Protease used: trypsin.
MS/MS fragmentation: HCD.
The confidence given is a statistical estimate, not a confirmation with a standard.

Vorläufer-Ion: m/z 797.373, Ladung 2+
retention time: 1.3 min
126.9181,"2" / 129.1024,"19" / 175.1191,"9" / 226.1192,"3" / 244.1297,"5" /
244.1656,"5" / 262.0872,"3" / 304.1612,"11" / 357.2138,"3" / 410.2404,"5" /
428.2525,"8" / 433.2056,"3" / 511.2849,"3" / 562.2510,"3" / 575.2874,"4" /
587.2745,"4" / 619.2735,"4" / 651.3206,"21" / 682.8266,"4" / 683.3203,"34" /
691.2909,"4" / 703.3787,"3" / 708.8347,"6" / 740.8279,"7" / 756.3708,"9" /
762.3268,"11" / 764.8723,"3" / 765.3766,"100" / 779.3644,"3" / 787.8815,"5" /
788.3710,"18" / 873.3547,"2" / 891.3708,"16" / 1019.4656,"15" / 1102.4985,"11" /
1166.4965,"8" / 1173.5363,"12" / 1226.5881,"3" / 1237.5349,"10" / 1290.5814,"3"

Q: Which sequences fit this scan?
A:
* IDKAM[Oxidation]KEAEEEER (confidence 0.99)

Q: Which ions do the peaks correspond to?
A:
175.1191 y1+
244.1297 internal DK
304.1612 y2+
357.2138 b3+
410.2404 b4-H2O+
428.2525 b4+
433.2056 y3+
511.2849 b5-CH4SO+
562.2510 y4+
575.2874 b5+
587.2745 y10-CH4SO++
619.2735 y10++
651.3206 y11-CH4SO++
683.3203 y11++
691.2909 y5+
703.3787 b6+
708.8347 y12-CH4SO++
740.8279 y12++
762.3268 y6+
765.3766 parent-CH4SO++
788.3710 parent-H2O++
873.3547 y7-H2O+
891.3708 y7+
1019.4656 y8+
1102.4985 y9-CH4SO+
1166.4965 y9+
1173.5363 y10-CH4SO+
1226.5881 b11-CH4SO+
1237.5349 y10+
1290.5814 b11+

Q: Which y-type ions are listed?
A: y1, y2, y3, y4, y5, y6, y7, y8, y9, y10, y11 and y12.